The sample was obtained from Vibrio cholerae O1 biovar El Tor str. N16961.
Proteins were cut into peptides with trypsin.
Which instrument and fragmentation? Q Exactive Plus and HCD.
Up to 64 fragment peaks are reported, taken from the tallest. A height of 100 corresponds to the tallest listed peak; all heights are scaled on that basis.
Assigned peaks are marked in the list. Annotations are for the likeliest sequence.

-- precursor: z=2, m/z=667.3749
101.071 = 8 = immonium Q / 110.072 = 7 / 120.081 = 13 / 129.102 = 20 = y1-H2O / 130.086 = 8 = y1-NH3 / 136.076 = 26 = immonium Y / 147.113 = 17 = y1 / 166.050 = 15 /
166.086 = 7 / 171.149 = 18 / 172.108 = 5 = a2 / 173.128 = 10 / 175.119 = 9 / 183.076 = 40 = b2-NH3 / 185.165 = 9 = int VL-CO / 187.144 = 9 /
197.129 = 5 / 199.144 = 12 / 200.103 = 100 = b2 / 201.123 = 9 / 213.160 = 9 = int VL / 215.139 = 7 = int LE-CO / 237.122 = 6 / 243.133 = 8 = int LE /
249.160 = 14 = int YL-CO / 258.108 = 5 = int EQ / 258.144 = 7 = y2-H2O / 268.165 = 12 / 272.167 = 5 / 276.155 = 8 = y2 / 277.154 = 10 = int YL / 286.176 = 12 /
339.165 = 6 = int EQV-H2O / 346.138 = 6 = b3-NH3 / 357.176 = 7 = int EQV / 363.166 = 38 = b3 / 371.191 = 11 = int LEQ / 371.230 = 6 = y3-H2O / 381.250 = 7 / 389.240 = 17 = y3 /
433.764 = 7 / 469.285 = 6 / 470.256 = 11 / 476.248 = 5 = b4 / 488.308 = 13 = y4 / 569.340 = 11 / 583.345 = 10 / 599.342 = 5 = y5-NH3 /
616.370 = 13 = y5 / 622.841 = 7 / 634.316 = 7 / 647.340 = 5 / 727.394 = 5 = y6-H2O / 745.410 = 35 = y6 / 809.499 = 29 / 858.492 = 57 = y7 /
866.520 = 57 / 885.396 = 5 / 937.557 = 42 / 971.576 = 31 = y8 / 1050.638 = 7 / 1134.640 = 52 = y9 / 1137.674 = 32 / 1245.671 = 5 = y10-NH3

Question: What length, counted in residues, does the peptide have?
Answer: 11 residues.

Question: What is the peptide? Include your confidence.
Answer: AQYLLEQVLEK, very high

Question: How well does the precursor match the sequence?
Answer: Calculated m/z 667.3717 implies an error of +4.7 ppm.

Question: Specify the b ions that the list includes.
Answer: b2, b3 and b4.

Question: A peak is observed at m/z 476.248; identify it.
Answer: The peak at m/z 476.248 is the ion b4, which here means the first 4 residues (AQYL), charge 1+.

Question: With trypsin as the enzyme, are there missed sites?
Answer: No.